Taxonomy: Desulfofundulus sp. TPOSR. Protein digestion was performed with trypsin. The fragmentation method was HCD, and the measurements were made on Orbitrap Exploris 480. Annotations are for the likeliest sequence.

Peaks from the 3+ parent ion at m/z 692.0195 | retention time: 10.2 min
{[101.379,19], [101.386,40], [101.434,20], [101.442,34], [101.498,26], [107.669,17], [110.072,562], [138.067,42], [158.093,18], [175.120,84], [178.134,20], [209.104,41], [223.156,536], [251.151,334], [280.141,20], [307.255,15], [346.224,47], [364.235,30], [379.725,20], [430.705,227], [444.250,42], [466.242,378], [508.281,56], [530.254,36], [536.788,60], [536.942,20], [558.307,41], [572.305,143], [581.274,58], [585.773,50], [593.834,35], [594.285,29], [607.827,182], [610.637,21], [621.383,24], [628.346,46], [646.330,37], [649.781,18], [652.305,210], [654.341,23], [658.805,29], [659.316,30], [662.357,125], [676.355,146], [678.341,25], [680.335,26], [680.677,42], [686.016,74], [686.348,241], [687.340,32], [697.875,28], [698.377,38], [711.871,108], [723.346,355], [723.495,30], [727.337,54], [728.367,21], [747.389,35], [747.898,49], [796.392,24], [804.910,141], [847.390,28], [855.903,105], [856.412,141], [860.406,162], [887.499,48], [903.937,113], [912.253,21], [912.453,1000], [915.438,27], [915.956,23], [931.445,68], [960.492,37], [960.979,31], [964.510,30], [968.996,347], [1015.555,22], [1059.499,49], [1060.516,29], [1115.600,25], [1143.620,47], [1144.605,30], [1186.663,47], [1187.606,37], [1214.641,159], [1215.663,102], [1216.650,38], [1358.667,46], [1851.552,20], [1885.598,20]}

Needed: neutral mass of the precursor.
The value is 2073.037 Da, the product of (m/z − 1.00728) and 3.

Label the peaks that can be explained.
- imm(H), 110.072
- y1-NH3, 158.093
- y1, 175.120
- int AH, 209.104
- a2, 223.156
- b2, 251.151
- int AAH, 280.141
- b3-H2O, 346.224
- b3, 364.235
- b6^2, 379.725
- y8^2, 430.705
- b7^2, 444.250
- y4, 466.242
- b8^2, 508.281
- y11^2, 530.254
- b9^2, 536.788
- b10^2, 572.305
- y5, 581.274
- y12-NH3^2, 585.773
- y12^2, 594.285
- b11^2, 607.827
- b5, 621.383
- y18^3, 646.330
- y6, 652.305
- y13^2, 658.805
- b12^2, 676.355
- precursor-H2O^3, 686.016
- precursor-NH3^3, 686.348
- b13^2, 711.871
- y7, 723.346
- y14^2, 727.337
- b14^2, 747.389
- b15-NH3^2, 796.392
- b15^2, 804.910
- y16-NH3^2, 847.390
- y16^2, 855.903
- y16^2 iso1, 856.412
- y8, 860.406
- b7, 887.499
- y17-NH3^2, 903.937
- y17^2, 912.453
- y9, 931.445
- y18-NH3^2, 960.492
- y18^2, 968.996
- b8, 1015.555
- y11, 1059.499
- b10, 1143.620
- b11, 1214.641

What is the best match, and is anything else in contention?
HILTRHEQGAAHAADGYAR
Conf.: 99%
Alternatives: none